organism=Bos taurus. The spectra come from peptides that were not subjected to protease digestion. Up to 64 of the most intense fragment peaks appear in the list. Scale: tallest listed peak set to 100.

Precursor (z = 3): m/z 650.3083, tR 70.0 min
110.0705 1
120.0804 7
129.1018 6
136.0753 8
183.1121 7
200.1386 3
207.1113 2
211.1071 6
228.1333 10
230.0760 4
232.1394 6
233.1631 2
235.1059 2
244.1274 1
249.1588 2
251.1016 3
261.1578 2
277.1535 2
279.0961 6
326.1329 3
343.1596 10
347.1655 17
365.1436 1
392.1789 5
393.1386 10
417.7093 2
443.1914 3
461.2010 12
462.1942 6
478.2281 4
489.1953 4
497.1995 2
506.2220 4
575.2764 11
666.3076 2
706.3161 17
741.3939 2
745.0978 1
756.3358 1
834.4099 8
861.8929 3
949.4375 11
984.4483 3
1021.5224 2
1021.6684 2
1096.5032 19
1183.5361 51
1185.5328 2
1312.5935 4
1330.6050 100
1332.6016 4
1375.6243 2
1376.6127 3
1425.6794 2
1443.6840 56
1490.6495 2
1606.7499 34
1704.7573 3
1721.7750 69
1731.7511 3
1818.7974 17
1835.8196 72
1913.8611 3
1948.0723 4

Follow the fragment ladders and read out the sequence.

The precursor, m/z 650.3083 with charge state 3+, has neutral mass 1947.903 Da.

y series, read from the C-terminus, starting from water plus a proton (19.018):
y2 232.1394: +213.1216 = a gap that may be G + R, or N + V (this step gives no order)
y3 347.1655: +115.0261 = D
y4 462.1942: +115.0287 = D
y5 575.2764: +113.0822 = L/I
y6 706.3161: +131.0397 = M
y7 834.4099: +128.0938 = K
y8 949.4375: +115.0276 = D
y9 1096.5032: +147.0657 = F
y10 1183.5361: +87.0329 = S
y11 1330.6050: +147.0689 = F
y12 1443.6840: +113.0790 = L/I
y13 1606.7499: +163.0659 = Y
y14 1721.7750: +115.0251 = D
y15 1835.8196: +114.0446 = N
Remaining mass between the last y ion and MH+: 113.09 = L/I

Series: b; read from: N-terminus; start: a proton (1.007):
b2 228.1333: +227.1260 = a gap that may be A + R, or L/I + N, or Q + V (this step gives no order)
b3 343.1596: +115.0263 = D
b4 506.2220: +163.0624 = Y

These singly charged ions give only part of the sequence: LNDYLFSFDKMLDD[213.1216 Da]. Any L could be I.

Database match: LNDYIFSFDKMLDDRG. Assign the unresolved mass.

RG accounts for the 213.1216 gap (calc. 213.123).
Whole peptide: calculated 1947.904 Da, measured 1947.903.

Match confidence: secure, 99%
Matched peaks:
1330.6050 → y11
1835.8196 → y15
1721.7750 → y14
1443.6840 → y12
1183.5361 → y10
1606.7499 → y13
1096.5032 → y9
347.1655 → y3
1818.7974 → y15-NH3
706.3161 → y6
949.4375 → y8
575.2764 → y5
343.1596 → b3
393.1386 → int. NDY
228.1333 → b2
136.0753 → Imm-Y
834.4099 → y7
120.0804 → Imm-F
462.1942 → y4
279.0961 → int. DY
211.1071 → b2-NH3
232.1394 → y2
392.1789 → int. DYI
1312.5935 → y11-H2O
230.0760 → int. ND
506.2220 → b4
478.2281 → a4
489.1953 → b4-NH3
1704.7573 → y14-NH3
251.1016 → int. DY-CO
326.1329 → b3-NH3
200.1386 → a2
417.7093 → y7 2+
249.1588 → int. YI-CO
1425.6794 → y12-H2O
277.1535 → int. YI
233.1631 → int. IF-CO
235.1059 → int. FS
207.1113 → int. FS-CO
497.1995 → int. FSFD
261.1578 → int. IF
244.1274 → int. DK